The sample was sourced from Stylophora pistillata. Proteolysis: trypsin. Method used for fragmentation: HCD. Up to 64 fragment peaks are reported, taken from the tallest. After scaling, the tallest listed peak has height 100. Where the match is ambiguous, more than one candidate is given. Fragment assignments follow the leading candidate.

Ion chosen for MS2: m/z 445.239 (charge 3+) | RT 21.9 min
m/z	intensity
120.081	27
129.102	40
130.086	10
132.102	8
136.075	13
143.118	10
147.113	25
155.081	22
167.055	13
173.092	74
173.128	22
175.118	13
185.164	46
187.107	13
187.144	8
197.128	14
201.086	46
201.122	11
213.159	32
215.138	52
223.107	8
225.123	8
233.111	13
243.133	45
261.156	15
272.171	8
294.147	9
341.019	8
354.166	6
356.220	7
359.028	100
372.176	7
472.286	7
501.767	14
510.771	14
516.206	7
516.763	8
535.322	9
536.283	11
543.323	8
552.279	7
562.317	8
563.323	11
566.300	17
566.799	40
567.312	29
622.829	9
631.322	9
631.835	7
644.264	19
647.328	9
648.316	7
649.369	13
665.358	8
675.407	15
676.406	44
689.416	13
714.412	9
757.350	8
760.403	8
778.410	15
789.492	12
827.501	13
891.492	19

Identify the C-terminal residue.
The residue is lysine (K).

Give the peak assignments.
a2 at 173.092, b2 at 201.086, y1-H2O at 129.102, y9²⁺ at 567.312, y1 at 147.113, y7 at 891.492, y6 at 778.410, y8-H2O²⁺ at 501.767, y8²⁺ at 510.771, y5 at 649.369, y7-CH4SO at 827.501, y4 at 536.283, y1-NH3 at 130.086, y6-CH4SO at 714.412, y10-H2O²⁺ at 622.829, y2 at 294.147, y6-H2O at 760.403, int LEL at 356.220, y10²⁺ at 631.835, int ELE at 372.176, y4-CH4SO at 472.286, int ELE-H2O at 354.166

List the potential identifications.
AELELEINKM[Oxidation]K
Probability correct: 99%
Also possible: -

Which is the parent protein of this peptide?
Rootletin (CROCC, A0A2B4S4W2), residues 753 to 763.